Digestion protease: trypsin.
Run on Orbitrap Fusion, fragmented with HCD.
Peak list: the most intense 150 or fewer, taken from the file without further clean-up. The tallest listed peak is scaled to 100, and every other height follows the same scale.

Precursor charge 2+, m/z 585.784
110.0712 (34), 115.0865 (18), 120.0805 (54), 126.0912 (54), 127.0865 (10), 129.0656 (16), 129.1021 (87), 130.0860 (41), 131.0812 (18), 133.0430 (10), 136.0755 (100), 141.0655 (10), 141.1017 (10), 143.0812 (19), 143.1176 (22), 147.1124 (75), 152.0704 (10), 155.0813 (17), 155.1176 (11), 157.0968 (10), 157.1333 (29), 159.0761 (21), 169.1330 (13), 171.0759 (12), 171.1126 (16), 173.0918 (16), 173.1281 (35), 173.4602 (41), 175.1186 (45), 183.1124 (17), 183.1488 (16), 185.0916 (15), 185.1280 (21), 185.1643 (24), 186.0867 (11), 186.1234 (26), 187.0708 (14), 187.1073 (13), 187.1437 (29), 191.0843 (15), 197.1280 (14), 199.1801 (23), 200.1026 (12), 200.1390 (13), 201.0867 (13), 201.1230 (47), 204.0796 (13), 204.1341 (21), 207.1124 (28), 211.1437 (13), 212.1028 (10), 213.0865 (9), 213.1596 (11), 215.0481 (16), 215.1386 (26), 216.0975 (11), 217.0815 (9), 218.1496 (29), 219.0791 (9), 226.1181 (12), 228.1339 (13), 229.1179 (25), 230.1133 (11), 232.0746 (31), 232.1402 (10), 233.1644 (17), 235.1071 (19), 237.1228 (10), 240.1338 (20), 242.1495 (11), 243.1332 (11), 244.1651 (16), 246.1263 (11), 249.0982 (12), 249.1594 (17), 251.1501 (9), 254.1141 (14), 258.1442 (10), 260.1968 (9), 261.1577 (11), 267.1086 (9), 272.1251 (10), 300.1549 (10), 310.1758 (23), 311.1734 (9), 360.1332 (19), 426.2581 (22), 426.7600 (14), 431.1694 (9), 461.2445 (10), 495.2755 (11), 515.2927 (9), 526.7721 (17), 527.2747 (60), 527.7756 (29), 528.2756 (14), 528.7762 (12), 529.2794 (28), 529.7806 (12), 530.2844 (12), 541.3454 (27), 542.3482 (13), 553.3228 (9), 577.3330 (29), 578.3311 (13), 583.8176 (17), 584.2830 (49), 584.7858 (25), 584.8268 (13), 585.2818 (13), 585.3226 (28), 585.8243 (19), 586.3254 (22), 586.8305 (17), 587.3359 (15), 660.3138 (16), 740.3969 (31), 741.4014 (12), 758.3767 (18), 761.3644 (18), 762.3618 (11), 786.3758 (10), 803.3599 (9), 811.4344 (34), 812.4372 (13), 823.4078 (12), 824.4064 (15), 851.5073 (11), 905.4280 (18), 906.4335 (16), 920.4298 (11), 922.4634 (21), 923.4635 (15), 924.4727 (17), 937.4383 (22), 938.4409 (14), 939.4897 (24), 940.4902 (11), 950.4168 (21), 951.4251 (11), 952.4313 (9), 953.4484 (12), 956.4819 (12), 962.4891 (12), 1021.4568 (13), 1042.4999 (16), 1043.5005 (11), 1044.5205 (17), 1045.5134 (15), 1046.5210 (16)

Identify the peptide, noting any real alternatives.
{"AC(+57.02)QAYGPLYK": "99%"}

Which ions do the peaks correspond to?
136.0755 imm(Y); 129.1021 y1-H2O+; 147.1124 y1+; 130.0860 y1-NH3+; 811.4344 y7+; 740.3969 y6+; 232.0746 b2+; 577.3330 y5+; 939.4897 y8+; 310.1758 y2+; 922.4634 y8-NH3+; 360.1332 b3+; 924.4727 y8-NH3+ 2nd isotope; 923.4635 y8-NH3+ isotope; 812.4372 y7+ isotope; 578.3311 y5+ isotope; 204.0796 a2+; 741.4014 y6+ isotope; 940.4902 y8+ isotope; 133.0430 imm(C(cam)); 431.1694 b4+

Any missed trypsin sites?
Missed cleavages: none.

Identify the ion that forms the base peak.
The ion observed at m/z 136.0755 is imm(Y). It represents the immonium ion of tyrosine.